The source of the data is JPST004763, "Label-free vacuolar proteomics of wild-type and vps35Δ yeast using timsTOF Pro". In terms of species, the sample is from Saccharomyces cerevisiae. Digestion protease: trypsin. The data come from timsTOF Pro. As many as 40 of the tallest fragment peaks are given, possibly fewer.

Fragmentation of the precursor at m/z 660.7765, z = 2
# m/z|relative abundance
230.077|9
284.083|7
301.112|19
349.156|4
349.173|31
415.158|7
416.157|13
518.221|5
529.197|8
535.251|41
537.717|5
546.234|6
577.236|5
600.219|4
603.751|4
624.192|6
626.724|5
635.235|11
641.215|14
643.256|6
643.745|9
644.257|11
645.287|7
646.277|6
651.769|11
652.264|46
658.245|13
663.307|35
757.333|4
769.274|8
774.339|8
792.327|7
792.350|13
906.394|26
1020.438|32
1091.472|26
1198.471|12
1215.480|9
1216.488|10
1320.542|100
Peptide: NDANNEQWDSK
Confidence in the match: high, 99%
Modifications: none; Calculated monoisotopic mass: 1319.5378 Da; Precursor mass error: +0.5 ppm; Bonds covered: 8 of 10; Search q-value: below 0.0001; Source protein: Cytochrome c peroxidase, mitochondrial (CCP1, P00431); Residues: 283-293; Taxon: Saccharomyces cerevisiae; Neutral mass: 1319.538 Da; Order not fixed by the main ion series: D9-K11
Peak labels: 349.173 [y3], 535.251 [y4], 663.307 [y5], 792.350 [y6], 906.394 [y7], 1020.438 [y8], 1091.472 [y9], 546.234 [y9 2+], 603.751 [y10 2+], 230.077 [b2], 301.112 [b3], 415.158 [b4], 529.197 [b5], 658.245 [b6], 518.221 [y4-NH3], 645.287 [y5-H2O], 646.277 [y5-NH3], 774.339 [y6-H2O], 284.083 [b3-NH3], 641.215 [b6-NH3], 769.274 [b7-NH3], 651.769 [precursor-H2O 2+], 652.264 [precursor-NH3 2+], 1320.542 [precursor]